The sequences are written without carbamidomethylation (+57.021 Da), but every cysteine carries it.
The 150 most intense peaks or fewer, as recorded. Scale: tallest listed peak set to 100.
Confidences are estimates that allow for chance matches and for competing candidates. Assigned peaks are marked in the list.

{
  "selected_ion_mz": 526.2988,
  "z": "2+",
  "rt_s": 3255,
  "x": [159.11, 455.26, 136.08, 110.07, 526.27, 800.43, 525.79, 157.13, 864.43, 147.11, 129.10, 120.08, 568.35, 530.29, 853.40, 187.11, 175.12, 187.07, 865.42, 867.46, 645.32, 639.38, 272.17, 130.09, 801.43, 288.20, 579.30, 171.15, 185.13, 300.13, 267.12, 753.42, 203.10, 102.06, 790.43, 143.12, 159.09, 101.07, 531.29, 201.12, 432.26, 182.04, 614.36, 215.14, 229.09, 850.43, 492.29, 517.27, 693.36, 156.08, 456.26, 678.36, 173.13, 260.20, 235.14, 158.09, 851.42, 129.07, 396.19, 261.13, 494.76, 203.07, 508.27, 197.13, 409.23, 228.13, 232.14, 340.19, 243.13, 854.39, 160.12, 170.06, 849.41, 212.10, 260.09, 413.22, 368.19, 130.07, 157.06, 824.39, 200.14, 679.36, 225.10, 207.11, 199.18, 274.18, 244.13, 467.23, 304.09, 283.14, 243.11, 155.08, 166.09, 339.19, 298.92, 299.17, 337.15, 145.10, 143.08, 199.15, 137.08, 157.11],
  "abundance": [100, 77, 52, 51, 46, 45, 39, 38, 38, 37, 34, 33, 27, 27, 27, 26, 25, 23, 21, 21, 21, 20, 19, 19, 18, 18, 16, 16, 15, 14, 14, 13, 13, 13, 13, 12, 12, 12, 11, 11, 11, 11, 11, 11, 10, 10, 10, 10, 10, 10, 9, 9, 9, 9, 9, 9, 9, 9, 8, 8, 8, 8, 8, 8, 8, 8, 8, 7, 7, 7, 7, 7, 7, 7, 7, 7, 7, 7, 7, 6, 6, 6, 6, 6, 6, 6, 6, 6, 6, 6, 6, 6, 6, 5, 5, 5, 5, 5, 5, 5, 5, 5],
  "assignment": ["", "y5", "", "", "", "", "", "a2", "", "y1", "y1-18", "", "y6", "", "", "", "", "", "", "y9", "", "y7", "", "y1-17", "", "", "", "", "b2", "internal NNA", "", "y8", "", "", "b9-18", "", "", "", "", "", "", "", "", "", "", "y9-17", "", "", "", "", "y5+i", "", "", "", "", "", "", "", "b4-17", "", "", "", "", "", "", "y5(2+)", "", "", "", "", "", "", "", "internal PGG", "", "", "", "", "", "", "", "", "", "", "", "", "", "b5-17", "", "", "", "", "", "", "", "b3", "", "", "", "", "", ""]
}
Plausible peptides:
1. ALNNAIPGGPK	very strong, 99%
Calculated monoisotopic mass: 1050.5822 Da
Precursor error: +0.8 ppm
Share of listed intensity explained: 25%
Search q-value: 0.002
Residues whose order the peaks leave open: A1-L2, P7-P10
Probably mixed in: SVGEVM[Oxidation]SIGR, 2+, precursor 525.76. Ions: y1 175.12, b2 187.11, y2 232.14, b3 244.13, y4 432.26, y6 678.36, y8 864.43

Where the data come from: Protein digestion was performed with trypsin. Precursor fragmentation: HCD.